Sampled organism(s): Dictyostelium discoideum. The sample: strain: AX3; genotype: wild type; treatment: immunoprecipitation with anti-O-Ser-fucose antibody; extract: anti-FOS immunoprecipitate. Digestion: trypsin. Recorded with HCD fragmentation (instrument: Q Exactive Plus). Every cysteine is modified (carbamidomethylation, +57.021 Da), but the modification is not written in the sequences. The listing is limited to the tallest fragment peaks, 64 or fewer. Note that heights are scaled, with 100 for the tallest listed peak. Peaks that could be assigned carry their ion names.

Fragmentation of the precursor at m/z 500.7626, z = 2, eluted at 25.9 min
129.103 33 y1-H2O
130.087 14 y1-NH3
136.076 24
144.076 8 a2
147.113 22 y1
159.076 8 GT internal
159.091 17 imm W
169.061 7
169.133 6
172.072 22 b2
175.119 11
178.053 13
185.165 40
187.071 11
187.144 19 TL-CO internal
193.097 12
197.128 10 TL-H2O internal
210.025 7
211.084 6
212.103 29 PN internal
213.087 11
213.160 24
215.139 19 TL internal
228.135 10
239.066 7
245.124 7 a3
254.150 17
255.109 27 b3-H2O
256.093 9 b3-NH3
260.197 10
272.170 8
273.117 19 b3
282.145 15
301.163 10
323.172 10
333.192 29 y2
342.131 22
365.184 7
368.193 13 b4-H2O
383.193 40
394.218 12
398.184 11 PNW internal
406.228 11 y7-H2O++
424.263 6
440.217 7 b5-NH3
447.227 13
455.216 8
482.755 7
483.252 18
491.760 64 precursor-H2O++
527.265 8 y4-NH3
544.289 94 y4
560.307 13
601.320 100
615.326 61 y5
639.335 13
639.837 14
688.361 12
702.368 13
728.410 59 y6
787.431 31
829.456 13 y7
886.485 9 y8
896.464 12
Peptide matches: {"NGTLAPNWK": "very high, 99%"}
Calculated mass: 999.5138 Da
Explained intensity: 51%
Backbone bonds with an ion: 7 of 8
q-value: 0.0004
Protein: Small ribosomal subunit protein uS15 (rps13, Q54PH8)
Protein's organism: Dictyostelium discoideum